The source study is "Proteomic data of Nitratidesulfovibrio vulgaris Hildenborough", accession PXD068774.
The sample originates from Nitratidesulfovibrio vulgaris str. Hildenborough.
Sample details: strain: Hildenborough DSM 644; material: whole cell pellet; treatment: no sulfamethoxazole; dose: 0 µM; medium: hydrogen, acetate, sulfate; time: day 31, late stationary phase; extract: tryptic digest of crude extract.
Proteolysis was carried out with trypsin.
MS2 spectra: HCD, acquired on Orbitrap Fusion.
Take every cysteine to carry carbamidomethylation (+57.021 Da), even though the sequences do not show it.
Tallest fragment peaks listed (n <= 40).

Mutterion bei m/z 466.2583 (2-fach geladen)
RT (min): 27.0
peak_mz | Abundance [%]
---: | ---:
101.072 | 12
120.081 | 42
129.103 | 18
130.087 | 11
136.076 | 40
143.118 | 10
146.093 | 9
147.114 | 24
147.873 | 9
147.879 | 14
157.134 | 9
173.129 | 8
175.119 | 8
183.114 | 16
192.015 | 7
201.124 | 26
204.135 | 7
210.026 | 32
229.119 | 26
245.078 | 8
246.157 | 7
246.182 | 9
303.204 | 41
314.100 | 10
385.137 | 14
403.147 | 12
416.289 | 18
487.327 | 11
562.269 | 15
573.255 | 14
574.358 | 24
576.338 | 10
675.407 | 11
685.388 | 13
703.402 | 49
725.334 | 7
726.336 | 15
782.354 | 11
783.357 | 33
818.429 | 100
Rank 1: IDESAIGVK
Est. probability: 99%
Modifications: none; Elemental formula: C40H70N10O15; Calculated mass: 930.5022 Da; Mass error: -0.2 ppm; Explained intensity: 51%; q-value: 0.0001; Protein: Probable membrane transporter protein (DVU_0251, Q72FG3); Protein positions: 166-174; Organism: Nitratidesulfovibrio vulgaris; Observed mass: 930.502 Da
Fragment ions:
y1-H2O	129.10
y1-NH3	130.09
y1	147.11
a2	201.12
b2	229.12
int DE	245.08
y2	246.18
y3	303.20
int DESA	403.15
y4	416.29
y5	487.33
y6	574.36
y7-H2O	685.39
y7	703.40
y8	818.43